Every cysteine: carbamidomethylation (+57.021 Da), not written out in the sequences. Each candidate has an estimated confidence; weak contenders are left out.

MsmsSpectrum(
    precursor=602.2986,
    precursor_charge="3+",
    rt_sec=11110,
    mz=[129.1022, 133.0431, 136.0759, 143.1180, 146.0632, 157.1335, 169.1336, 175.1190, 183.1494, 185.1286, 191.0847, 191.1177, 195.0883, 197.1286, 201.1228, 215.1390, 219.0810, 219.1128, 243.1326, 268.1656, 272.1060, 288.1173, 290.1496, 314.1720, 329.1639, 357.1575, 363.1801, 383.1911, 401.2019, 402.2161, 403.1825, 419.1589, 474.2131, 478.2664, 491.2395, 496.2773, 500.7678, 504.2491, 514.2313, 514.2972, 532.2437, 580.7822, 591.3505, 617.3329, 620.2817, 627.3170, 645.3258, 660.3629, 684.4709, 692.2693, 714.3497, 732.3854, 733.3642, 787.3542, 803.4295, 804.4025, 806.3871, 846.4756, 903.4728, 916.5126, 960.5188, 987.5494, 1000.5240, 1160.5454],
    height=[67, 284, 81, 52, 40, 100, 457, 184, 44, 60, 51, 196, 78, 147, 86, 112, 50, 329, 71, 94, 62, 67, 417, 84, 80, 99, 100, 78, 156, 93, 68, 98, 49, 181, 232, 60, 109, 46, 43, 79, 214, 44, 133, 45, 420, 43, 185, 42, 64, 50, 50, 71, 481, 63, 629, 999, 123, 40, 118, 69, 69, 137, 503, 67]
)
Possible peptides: {"MTGELICPVAIEQGMR": "75%", "MSAELICPVAIEQGMR": "10%"}
More than one peptide fits the precursor and some of the fragments.
Ions assigned, assuming the first:
m/z 175.1190: y1
m/z 363.1801: y3
m/z 491.2395: y4
m/z 620.2817: y5
m/z 733.3642: y6
m/z 804.4025: y7
m/z 903.4728: y8
m/z 1000.5240: y9
m/z 500.7678: y9^2
m/z 1160.5454: y10
m/z 580.7822: y10^2
m/z 419.1589: b4
m/z 532.2437: b5
m/z 645.3258: b6
m/z 474.2131: y4-17
m/z 272.1060: b3-18
m/z 514.2313: b5-18
m/z 627.3170: b6-18
m/z 787.3542: b7-18
m/z 504.2491: a5
m/z 617.3329: a6
m/z 157.1335: int(AI-28)
m/z 169.1336: int(PV-28)
m/z 185.1286: int(AI)
m/z 197.1286: int(PV)
m/z 215.1390: int(EL-28)
m/z 243.1326: int(EL)
m/z 268.1656: int(PVA)
m/z 288.1173: int(TGE)
m/z 314.1720: int(AIE)
m/z 357.1575: int(CPV)
m/z 401.2019: int(TGEL)
m/z 133.0431: immonium C(cam)

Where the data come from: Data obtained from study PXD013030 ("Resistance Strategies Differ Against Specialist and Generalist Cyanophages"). Sample conditions: organism: Synechococcus; treatment: cyanophage infection. Cleaved with trypsin. The fragmentation method was HCD, and the measurements were made on Q Exactive.